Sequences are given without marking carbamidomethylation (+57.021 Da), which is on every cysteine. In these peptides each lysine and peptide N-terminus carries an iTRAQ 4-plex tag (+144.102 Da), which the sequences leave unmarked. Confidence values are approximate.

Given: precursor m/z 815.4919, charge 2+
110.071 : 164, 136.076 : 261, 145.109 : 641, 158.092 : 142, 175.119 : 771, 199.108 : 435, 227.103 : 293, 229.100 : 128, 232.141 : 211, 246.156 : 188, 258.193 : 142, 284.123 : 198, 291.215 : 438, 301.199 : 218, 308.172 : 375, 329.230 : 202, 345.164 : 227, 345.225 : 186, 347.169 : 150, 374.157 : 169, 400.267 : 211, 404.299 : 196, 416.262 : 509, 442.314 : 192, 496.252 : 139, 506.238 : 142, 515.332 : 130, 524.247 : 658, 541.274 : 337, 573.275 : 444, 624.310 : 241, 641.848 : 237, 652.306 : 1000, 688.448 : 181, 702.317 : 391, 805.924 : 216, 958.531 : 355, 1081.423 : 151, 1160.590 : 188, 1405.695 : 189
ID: SLAVQLADGQVLK [99%]
Modified residues: only the fixed ones; Intensity explained: 21%; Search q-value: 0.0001; Residues the ladder does not order: Q5-D8, G9-V11
Fragment ions: 145.109 cleaved tag | 232.141 b(1) | 291.215 y(1) | 345.225 b(2) | 404.299 y(2) | 416.262 b(3) | 515.332 b(4) | 688.448 y(5)

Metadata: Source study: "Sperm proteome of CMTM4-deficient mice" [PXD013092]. Biological source: Mus musculus. Sample details: material: sperm; itraq mix: Cmtm4 knockout and wild type. The enzyme used for digestion was trypsin. Analysis was carried out on Q Exactive.